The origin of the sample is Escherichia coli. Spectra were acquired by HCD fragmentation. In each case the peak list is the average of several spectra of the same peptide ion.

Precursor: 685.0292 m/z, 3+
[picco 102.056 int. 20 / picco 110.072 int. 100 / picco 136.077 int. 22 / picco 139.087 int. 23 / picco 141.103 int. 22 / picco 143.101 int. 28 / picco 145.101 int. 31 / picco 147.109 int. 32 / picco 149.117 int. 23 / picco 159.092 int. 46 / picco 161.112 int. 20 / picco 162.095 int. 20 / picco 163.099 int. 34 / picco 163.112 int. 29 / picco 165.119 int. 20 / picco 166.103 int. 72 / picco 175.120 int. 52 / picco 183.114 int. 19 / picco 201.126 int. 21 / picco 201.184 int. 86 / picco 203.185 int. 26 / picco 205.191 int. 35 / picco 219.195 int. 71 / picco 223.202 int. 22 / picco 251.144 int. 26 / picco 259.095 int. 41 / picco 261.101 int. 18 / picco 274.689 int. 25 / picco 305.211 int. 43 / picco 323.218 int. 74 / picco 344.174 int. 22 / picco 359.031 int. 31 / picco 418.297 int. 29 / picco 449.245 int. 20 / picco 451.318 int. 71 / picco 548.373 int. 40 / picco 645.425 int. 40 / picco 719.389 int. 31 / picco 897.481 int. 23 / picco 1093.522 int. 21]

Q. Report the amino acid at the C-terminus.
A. K, that is, lysine.

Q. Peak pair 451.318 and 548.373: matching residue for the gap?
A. Peak-to-peak difference 97.055; matches proline (P), residue mass 97.053.

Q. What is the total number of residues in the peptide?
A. Peptide length = 13 residues.

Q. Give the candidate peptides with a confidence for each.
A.
* (+304.21)-IDGEVC(+57.02)DLSDPPK(+304.21) | 99%

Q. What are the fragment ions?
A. 451.32 -> y1 | 548.37 -> y2 | 274.69 -> y2 2+ | 645.43 -> y3 | 323.22 -> y3 2+ | 418.30 -> b1 | 719.39 -> b4 | 1093.52 -> b7 | 102.06 -> immonium E | 305.21 -> intact tag

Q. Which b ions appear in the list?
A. b1, b4 and b7.

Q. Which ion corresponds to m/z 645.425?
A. m/z: 645.425 | Ion: y3 | Description: the last 3 residues (PPK), charge 1+